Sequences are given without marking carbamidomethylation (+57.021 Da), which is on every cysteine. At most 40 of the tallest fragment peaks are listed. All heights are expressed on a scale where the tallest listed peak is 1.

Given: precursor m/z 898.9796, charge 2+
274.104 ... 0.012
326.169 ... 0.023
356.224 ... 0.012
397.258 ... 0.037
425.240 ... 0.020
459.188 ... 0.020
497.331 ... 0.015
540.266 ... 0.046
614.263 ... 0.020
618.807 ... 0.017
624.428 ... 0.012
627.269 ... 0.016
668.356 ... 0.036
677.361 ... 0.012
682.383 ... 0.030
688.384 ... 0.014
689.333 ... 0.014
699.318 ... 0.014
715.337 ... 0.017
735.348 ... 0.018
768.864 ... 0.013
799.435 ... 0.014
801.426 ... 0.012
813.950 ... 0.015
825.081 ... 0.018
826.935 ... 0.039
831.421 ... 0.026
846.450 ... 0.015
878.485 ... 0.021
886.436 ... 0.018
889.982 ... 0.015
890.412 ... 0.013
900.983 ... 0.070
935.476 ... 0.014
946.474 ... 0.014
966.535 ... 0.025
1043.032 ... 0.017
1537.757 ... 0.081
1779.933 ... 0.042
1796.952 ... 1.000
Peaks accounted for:
ion	m/z
y3+ +HLK	397.258
y6+ +DAV	682.383
y9+ +GNI	966.535
b3+ +PVE	326.169
b4+ +V	425.240
b5+ +D	540.266
b6+ +K	668.356
b7+ +Y	831.421
b14+	1537.757
p-H2O++	889.982
p+	1796.952
Possible peptides: {"PVEVDKYGNIDAVHLK": "99%"}
Mods: none
Precursor mass error: -1.2 ppm
Matched intensity: 71%
Bond coverage: 8 of 15
Species: Homo sapiens
Specificity: one end was not made by the enzyme

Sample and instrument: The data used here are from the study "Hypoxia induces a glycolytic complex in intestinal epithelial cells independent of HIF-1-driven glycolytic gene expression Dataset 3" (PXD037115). The sample was obtained from Homo sapiens. Experimental condition: strain: Caco-2; material: cells. The peptides result from digestion with trypsin. MS instrument: Q Exactive. Fragment peaks have been charge-reduced to 1+ wherever their charge could be determined.